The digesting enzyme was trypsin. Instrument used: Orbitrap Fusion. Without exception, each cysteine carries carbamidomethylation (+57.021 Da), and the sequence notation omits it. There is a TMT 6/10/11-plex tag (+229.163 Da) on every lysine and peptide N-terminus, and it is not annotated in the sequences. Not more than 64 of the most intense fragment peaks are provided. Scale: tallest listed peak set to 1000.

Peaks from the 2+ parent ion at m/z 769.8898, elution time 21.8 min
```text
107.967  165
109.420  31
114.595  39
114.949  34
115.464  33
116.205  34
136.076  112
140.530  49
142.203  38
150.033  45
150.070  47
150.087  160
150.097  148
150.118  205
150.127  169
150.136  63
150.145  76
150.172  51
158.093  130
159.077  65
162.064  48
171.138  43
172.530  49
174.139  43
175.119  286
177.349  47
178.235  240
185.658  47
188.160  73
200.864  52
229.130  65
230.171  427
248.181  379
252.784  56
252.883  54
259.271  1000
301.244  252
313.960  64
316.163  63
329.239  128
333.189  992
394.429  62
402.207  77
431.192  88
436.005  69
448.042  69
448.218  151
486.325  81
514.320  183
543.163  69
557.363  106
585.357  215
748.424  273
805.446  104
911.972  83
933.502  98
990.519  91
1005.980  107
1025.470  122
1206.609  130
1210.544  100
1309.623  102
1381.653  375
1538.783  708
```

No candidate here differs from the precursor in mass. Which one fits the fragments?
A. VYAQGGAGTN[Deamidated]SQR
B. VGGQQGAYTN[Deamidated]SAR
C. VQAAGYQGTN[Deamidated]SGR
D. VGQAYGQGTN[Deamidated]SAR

(D)
b and y ions matched in the spectrum: 6 for A, 7 for B, 3 for C and 13 for D.

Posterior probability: 99%
Peak annotations: {"y_1 +R": 175.119, "y_3 +SA": 333.189, "y_4 +N[Deamidated]": 448.218, "y_10": 1025.470, "y_12 +GQ": 1210.544, "b_1 +V": 329.239, "b_3 +GQ": 514.320, "b_4 +A": 585.357, "b_5 +Y": 748.424, "b_6 +G": 805.446, "b_7 +Q": 933.502, "b_8 +G": 990.519, "b_10 +TN[Deamidated]": 1206.609, "y_1-NH3": 158.093, "y_2-NH3": 229.130, "y_3-NH3": 316.163, "y_4-NH3": 431.192, "a_1": 301.244, "a_3": 486.325, "a_4": 557.363, "prec": 1538.783, "Imm-Y": 136.076, "tag ion": 230.171}